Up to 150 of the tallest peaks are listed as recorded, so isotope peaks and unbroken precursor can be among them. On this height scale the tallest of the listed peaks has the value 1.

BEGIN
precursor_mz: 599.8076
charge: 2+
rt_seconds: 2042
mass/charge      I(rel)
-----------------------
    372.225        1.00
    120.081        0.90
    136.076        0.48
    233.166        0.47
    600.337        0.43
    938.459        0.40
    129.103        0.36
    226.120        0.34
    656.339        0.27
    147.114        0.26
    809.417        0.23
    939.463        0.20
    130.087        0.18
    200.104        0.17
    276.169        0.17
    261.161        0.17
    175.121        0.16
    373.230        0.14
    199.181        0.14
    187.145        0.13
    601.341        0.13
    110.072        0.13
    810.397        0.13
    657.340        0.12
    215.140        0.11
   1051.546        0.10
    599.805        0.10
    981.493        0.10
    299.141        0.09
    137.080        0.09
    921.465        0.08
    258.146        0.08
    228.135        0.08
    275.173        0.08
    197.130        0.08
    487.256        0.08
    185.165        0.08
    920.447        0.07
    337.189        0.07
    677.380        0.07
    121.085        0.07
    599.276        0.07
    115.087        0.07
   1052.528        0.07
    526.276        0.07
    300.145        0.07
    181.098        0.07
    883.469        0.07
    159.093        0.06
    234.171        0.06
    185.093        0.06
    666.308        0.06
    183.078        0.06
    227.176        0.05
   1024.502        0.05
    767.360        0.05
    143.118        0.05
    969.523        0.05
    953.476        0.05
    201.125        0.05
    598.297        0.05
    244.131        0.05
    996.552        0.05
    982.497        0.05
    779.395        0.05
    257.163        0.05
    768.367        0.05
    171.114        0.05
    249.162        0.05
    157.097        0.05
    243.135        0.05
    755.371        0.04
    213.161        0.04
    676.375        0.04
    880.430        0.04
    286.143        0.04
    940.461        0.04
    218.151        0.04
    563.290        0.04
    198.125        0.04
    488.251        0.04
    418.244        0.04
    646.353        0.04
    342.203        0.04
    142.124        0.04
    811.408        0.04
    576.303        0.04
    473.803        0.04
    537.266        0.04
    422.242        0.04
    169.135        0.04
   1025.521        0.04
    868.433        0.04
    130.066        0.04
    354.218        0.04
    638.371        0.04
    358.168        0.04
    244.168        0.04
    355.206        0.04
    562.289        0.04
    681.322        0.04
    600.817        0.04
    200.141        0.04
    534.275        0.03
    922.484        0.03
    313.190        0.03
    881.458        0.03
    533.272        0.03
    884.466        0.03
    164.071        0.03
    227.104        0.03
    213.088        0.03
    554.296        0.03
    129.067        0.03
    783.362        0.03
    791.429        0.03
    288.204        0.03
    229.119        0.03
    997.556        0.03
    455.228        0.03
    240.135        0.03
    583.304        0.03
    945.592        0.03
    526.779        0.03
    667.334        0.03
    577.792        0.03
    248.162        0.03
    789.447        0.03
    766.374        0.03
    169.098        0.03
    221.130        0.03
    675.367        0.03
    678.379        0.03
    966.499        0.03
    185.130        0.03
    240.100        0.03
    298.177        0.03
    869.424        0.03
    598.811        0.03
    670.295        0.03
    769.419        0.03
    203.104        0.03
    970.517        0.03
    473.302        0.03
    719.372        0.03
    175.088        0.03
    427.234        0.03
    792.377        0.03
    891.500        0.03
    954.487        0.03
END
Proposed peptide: FLEYLDKDR (confident, 99%)
Chemical formula: C55H83N13O17 | Share of listed intensity explained: 29% | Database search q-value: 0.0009 | Neutral mass: 1197.601 Da | Residues the ladder does not order: K7-D8
Marked peaks: 120.081 is imm(F), 121.085 is imm(F) isotope, 136.076 is imm(Y), 137.080 is imm(Y) isotope, 175.121 is y(1), 233.166 is a(2), 234.171 is a(2) isotope, 261.161 is b(2), 418.244 is y(3), 526.276 is y(8)²⁺, 526.779 is y(8)²⁺ isotope, 533.272 is y(4), 646.353 is y(5), 809.417 is y(6), 920.447 is y(7)-H2O, 938.459 is y(7), 939.463 is y(7) isotope, 940.461 is y(7) 2nd isotope, 1024.502 is b(8), 1051.546 is y(8)

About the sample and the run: Digestion: trypsin. The experiment used HCD for fragmentation.